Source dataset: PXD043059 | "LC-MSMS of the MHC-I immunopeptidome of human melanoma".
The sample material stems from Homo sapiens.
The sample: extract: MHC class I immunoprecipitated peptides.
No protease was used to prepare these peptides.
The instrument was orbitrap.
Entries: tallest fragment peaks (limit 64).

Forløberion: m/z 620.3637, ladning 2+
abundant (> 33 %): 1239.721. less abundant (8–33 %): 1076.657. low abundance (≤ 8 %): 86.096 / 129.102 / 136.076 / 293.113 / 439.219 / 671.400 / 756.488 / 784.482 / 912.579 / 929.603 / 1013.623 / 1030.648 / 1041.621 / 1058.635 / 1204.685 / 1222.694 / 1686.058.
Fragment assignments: 439.219 y(3), 929.603 b(7), 1058.635 b(8), 293.113 y(2)-H2O, 671.400 b(5)-NH3, 784.482 b(6)-NH3, 912.579 b(7)-NH3, 1041.621 b(8)-NH3, 1030.648 a(8), 1239.721 precursor, 86.096 imm(L/I), 136.076 imm(Y)
Interpretation: VLRRYIKEY
Assignment confidence: 90%
Modifications: none | Chemical formula: C58H94N16O14 | Precursor error: -0.6 ppm | Share of listed intensity explained: 78% | Observed mass: 1238.713 Da | Residues the ladder does not order: V1-I6